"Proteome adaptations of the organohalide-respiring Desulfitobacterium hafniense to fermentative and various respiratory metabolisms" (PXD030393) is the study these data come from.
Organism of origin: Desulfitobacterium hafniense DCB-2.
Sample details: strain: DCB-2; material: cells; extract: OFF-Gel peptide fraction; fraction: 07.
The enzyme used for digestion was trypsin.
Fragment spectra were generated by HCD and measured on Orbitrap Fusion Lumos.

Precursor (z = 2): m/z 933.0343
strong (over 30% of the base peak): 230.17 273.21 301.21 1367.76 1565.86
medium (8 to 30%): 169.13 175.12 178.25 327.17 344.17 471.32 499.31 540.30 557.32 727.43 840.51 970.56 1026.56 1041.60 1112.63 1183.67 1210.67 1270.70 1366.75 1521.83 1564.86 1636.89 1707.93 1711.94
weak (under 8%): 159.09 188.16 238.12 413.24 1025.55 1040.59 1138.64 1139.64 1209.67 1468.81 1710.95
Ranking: {"[+229.1629]-APTPSAAAELAVPVWR": "confident, 99%"}
Molecular formula: C83[13C]4H138N21[15N]O23; Calculated mass: 1864.0410 Da; Precursor mass error: +7.0 ppm; Intensity explained: 63%; Source protein: Exodeoxyribonuclease 7 large subunit (xseA, Q24V00); Protein's organism: Desulfitobacterium hafniense; Order not fixed by the main ion series: P2-T3, P4-A7, A8-E9, P13-W15
Annotation:
175.12: y1 +R
557.32: y4 +PVW
727.43: y6 +AV
840.51: y7 +L
1040.59: y9 +AE
1366.75: y13
1564.86: y15 +PT
301.21: b1 +[+229.1629]-A
499.31: b3 +PT
1025.55: b9
1138.64: b10 +L
1209.67: b11 +A
344.17: y2-NH3
540.30: y4-NH3
273.21: a1
471.32: a3
327.17: internal-PSAA
413.24: internal-ELAV
159.09: Imm-W
230.17: cleaved tag
1026.56: b9 isotope
1139.64: b10 isotope
1210.67: b11 isotope